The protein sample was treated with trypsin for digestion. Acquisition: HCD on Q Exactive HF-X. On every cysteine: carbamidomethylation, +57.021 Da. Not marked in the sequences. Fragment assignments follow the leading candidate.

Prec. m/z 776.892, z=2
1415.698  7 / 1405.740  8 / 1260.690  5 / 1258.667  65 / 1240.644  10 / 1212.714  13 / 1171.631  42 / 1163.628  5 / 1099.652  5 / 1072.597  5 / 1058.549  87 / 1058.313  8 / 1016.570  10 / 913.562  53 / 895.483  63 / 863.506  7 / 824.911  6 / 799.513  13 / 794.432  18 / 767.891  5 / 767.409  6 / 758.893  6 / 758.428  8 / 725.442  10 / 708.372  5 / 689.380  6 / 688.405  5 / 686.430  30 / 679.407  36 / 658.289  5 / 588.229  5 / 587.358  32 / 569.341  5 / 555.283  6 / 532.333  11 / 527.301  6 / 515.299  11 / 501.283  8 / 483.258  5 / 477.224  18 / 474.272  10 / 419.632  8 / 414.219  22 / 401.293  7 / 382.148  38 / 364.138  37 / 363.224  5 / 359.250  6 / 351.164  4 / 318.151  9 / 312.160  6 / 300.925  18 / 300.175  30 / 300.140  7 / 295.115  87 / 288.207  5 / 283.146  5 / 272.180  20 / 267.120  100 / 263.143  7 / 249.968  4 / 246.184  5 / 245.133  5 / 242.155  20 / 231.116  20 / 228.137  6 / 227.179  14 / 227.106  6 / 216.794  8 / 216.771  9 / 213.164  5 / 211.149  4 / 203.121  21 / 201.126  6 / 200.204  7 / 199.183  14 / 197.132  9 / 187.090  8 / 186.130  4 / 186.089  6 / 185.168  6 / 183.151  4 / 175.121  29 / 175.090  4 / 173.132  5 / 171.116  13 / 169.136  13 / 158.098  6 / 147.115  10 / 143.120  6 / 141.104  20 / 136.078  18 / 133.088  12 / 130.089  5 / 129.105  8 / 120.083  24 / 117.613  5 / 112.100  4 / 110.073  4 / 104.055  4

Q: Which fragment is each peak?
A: 175.121 is y1 +R, 288.207 is y2 +I, 401.293 is y3 +L, 532.333 is y4 +M, 679.407 is y5 +F, 794.432 is y6 +D, 895.483 is y7 +T, 1058.549 is y8 +Y, 1171.631 is y9 +L, 1258.667 is y10 +S, 1405.740 is y11 +F, 295.115 is b2 +M[+15.9949]F, 382.148 is b3 +S, 231.116 is b2-CH4SO, 318.151 is b3-CH4SO, 364.138 is b3-H2O, 477.224 is b4-H2O, 267.120 is a2, 767.891 is parent-H2O²⁺, 173.132 is internal SL-CO, 199.183 is internal LI-CO, 201.126 is internal SL, 227.179 is internal LI, 245.133 is internal ML, 104.055 is imm(M), 120.083 is imm(F), 136.078 is imm(Y)

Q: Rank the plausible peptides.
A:
1. M[+15.9949]FSLYTDFMLIR: 99%

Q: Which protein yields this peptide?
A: Glycosyltransferase family 4 protein (CNY62_02900, A0A1D2KXV3, Brochothrix thermosphacta), residues 96 to 107.

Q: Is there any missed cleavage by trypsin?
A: Missed cleavages: none.

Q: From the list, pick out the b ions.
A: b2 and b3.